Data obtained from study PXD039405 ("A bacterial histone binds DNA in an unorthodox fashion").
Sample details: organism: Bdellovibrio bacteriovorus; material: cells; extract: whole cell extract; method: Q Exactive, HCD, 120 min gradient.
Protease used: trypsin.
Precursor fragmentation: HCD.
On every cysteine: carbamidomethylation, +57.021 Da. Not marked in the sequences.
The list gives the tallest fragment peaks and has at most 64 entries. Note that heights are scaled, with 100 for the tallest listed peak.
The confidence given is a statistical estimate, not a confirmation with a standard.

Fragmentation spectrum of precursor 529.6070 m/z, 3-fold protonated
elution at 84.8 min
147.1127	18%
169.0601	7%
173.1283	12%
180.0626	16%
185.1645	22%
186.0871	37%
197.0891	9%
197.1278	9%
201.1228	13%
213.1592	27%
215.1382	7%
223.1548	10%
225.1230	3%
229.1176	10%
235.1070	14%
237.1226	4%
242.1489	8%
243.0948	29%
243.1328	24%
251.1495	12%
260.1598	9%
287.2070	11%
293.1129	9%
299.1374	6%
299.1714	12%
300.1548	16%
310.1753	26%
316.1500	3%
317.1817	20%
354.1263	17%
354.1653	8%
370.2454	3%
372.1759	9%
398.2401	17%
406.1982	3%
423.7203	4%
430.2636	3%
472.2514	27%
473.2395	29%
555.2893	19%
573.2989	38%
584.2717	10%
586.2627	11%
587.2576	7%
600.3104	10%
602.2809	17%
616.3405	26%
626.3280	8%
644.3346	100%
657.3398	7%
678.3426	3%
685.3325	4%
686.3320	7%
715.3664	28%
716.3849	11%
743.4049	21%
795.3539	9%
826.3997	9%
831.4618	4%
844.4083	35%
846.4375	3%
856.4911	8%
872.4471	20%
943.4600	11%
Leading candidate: SRIDTAVELEYYK
Confidence: 0.99
Formula: C71H111N17O24; Theoretical neutral mass: 1585.7988 Da; Error: +0.2 ppm; Measured neutral mass: 1585.799 Da
Annotated peaks: 147.1127 y1, 201.1228 internal ID-CO, 215.1382 internal EL-CO, 225.1230 internal EL-H2O, 229.1176 internal ID, 237.1226 y3^2, 243.1328 internal EL, 293.1129 internal EY, 300.1548 internal AVE, 310.1753 y2, 354.1653 internal ELE-H2O, 372.1759 internal ELE, 406.1982 internal LEY, 472.2514 b4, 473.2395 y3, 555.2893 b5-H2O, 573.2989 b5, 584.2717 y4-H2O, 602.2809 y4, 616.3405 a6, 626.3280 b6-H2O, 644.3346 b6, 715.3664 y5, 743.4049 b7, 826.3997 y6-H2O, 844.4083 y6, 872.4471 b8